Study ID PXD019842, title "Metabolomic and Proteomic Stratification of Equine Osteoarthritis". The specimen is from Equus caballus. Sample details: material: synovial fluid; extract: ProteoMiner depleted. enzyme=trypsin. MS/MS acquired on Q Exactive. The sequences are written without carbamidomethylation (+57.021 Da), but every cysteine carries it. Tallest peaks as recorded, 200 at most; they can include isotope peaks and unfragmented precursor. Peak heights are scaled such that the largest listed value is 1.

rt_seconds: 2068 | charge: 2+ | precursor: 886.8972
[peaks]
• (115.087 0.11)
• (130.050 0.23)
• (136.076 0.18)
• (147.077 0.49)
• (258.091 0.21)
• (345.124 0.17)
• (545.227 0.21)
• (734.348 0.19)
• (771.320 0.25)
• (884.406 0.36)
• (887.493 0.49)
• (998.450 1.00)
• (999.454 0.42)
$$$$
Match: NCRNPELNPCSVNAQ (confidence 90%)
PTMs: only the fixed ones
Molecular formula: C69H113N25O26S2
Precursor mass error: +3.9 ppm
Share of listed intensity explained: 78%
Bonds covered: 5 of 14
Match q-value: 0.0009
Protein match: Thrombospondin-4 (THBS4, F7E0P3)
Residues: 423-437
Taxon: Equus caballus
Precursor neutral mass: 1771.780 Da
Termini: one end was not made by the enzyme
Residues the ladder does not order: N1-N4, P5-E6, P9-A14
Fragment assignments:
147.077	y1
545.227	b4
771.320	b6
884.406	b7
998.450	b8
130.050	y1-NH3
258.091	PC internal
345.124	PCS internal
999.454	b8+i